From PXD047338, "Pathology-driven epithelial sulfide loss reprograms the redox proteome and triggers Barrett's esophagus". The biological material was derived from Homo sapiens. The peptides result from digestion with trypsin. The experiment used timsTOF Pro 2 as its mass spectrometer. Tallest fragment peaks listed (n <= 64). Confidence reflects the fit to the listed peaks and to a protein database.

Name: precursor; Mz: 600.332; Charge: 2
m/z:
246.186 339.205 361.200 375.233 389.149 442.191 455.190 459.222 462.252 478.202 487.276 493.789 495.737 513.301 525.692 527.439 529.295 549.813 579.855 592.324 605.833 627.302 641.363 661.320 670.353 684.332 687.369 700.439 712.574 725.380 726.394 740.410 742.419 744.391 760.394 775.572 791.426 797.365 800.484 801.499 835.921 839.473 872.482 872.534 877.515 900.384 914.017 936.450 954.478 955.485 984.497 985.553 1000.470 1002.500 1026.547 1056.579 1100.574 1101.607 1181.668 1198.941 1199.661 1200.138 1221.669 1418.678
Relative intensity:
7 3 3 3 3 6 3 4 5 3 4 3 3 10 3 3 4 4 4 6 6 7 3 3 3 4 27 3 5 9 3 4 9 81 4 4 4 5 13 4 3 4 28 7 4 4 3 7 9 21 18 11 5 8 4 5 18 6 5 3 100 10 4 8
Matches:
- VDLKGPQTDVK 99%
Modified residues: none
Elemental formula: C52H90N14O18
Theoretical neutral mass: 1198.6558 Da
Matched intensity: 53%
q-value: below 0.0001
Protein: Protein AHNAK2 (AHNAK2, Q8IVF2)
Peaks accounted for: {"precursor+": 1199.661, "y(7)+": 744.391, "y(8)+": 872.482, "y(6)+": 687.369, "y(10)+": 1100.574, "y(9)+": 985.553, "b(5)+": 513.301, "b(9)+": 954.478, "y(2)+": 246.186, "int(PQTD)": 442.191, "y(4)+": 462.252, "b(8)+": 839.473, "y(6)-NH3+": 670.353, "b(7)-NH3++": 361.200}